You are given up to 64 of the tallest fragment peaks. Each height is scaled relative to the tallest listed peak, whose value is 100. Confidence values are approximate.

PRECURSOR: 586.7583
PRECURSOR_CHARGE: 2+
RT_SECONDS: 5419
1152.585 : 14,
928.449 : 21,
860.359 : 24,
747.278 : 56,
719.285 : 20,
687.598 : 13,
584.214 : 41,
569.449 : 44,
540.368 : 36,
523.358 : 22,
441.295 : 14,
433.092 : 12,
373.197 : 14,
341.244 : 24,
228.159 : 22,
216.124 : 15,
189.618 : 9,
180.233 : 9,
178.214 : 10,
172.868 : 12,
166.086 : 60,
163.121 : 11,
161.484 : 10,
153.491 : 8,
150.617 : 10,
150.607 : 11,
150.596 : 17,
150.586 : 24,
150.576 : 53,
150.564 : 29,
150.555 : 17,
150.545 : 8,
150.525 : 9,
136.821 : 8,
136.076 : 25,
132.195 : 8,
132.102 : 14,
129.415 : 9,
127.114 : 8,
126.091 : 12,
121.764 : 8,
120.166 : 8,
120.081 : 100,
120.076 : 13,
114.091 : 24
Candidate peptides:
1. (pyro)-QHSTM(ox)YLFF	95%
Chemical formula: C56H73N11O15S
Theoretical neutral mass: 1171.5008 Da
Mass error: +1.0 ppm
Intensity explained: 35%
Bonds covered: 4 of 8
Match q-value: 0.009
Source protein: Transmembrane protein 45B (TMEM45B, Q96B21)
Position in protein: 88-96
Taxon: Homo sapiens
Matched peaks: 120.081 = imm. F | 136.076 = imm. Y | 166.086 = y1 | 584.214 = b5 | 719.285 = a6 | 747.278 = b6 | 860.359 = b7

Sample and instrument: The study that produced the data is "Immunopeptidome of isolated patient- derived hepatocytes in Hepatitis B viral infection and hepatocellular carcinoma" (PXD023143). Species sampled: Homo sapiens. Sample conditions: extract: HLA-I bound peptides (immunoprecipitation). Take into account that no protease digestion was applied to these peptides. Acquisition: HCD on Orbitrap Fusion Lumos.